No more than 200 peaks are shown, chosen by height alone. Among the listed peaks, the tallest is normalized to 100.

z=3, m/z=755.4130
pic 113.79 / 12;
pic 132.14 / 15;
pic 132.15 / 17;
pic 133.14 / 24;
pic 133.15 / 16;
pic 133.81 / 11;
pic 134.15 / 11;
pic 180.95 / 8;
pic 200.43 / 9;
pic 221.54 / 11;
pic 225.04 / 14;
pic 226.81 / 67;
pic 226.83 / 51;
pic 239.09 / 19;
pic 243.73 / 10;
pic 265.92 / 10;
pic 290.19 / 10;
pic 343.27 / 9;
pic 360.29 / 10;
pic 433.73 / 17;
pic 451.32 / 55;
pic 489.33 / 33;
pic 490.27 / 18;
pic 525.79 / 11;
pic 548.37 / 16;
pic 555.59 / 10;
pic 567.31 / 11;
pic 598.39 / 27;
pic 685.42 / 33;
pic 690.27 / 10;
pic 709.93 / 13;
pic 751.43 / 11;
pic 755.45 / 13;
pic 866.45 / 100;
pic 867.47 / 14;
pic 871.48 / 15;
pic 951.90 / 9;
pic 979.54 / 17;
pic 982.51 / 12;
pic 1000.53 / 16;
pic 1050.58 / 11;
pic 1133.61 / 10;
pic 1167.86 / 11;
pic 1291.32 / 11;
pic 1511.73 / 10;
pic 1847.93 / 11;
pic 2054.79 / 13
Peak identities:
132.14 reporter
132.15 reporter
133.14 reporter
133.15 reporter
134.15 reporter
451.32 y1
489.33 b2
598.39 y2
685.42 y3
751.43 b4
866.45 b5
871.48 y5
979.54 b6
982.51 y6-H2O
1000.53 y6
1050.58 b7
1133.61 b8-H2O
Top candidate: (+304.21)-AIFDDLATLEGESFK(+304.21)
Match confidence: high
PTMs: a TMTpro tag on the N-terminus and a TMTpro tag on K15
Share of listed intensity explained: 48%
Bonds covered: 10 of 14
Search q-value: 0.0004
Protein match: phospholipase D (Bd0695, Q6MPZ3)
Protein positions: 247-261
Species: Bdellovibrio bacteriovorus
Precursor neutral mass: 2263.217 Da

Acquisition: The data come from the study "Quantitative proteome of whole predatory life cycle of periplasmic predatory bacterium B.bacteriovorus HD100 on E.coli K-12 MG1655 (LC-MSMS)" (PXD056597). Sample: Bdellovibrio bacteriovorus HD100. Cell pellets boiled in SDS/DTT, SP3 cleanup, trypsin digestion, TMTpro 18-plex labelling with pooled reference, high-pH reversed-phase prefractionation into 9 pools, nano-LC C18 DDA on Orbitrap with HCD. Conditions of this sample: strain: HD100 and K-12 MG1655; material: cell pellet; genotype: wild type; medium: Ca/HEPES buffer. Cleavage enzyme: trypsin. Analysis was carried out on Orbitrap Fusion Lumos.